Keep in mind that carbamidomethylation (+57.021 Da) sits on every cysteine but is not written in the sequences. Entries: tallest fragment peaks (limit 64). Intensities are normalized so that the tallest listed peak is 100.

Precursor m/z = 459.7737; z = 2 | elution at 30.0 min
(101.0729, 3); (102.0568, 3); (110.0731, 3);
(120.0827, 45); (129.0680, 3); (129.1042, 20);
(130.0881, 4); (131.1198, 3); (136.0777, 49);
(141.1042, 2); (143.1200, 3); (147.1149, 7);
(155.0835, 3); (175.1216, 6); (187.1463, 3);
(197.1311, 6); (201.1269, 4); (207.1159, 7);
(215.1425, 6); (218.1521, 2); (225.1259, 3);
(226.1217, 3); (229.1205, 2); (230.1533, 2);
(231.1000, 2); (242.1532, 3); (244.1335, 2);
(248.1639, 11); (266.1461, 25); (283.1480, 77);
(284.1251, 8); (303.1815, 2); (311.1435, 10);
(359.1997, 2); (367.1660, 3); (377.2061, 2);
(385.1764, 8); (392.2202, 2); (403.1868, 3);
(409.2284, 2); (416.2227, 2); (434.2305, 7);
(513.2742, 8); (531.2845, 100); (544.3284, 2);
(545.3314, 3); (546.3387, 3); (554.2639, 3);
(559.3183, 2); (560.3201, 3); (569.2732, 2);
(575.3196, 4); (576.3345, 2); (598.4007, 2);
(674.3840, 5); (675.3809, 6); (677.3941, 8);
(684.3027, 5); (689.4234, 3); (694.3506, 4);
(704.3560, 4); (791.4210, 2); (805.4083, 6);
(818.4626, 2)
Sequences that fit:
  IQTALSSAK | probable
Chemical formula: C39H71N11O14
Intensity explained: 11%
Bonds covered: 5 of 8
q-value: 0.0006
Precursor neutral mass: 917.533 Da
Order not shown by the fragments: I1-Q2, A4-L5
Peak identities:
| m/z | ion |
|---|---|
| 101.0729 | Q immonium |
| 129.1042 | y1-H2O |
| 130.0881 | y1-NH3 |
| 147.1149 | y1 |
| 201.1269 | y2-NH3 |
| 218.1521 | y2 |
| 225.1259 | b2-NH3 |
| 242.1532 | b2 |
| 392.2202 | y4 |
| 559.3183 | y6-NH3 |
| 576.3345 | y6 |
| 677.3941 | y7 |

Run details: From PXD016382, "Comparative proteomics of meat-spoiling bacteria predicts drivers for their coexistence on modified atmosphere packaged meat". Experimental condition: material: bacterial cells; medium: meat simulation medium; time: exponential growth phase. Peptides were produced with trypsin as the protease. Instrument: Q Exactive HF-X; fragmentation: HCD.